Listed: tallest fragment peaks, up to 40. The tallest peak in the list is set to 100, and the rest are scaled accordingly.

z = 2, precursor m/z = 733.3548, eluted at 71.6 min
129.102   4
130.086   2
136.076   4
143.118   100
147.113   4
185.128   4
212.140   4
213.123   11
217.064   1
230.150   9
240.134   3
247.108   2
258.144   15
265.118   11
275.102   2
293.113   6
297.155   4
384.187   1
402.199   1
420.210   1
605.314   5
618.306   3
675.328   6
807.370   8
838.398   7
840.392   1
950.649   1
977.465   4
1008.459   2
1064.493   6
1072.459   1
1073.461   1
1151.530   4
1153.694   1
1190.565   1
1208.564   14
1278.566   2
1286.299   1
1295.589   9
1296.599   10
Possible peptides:
  [Carbamidomethyl]-ISGSSGLSDSEIEK (75%)
Ions assigned: 143.118 = a1 | 258.144 = b2 | 1208.564 = y12 | 1296.599 = y13 M+1 | 1295.589 = y13 | 230.150 = a2 | 807.370 = y7 | 1064.493 = y10 | 605.314 = y5 | 977.465 = y9 | 147.113 = y1 | 1151.530 = y11 | 297.155 = b3-H2O | 129.102 = y1-H2O | 240.134 = b2-H2O | 130.086 = y1-NH3 | 1278.566 = y13-NH3 | 1190.565 = b12 | 402.199 = b4 | 384.187 = b4-H2O

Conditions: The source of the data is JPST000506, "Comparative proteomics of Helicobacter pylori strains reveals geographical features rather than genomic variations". Recorded for this sample: organism: Helicobacter pylori. The enzyme used for digestion was trypsin.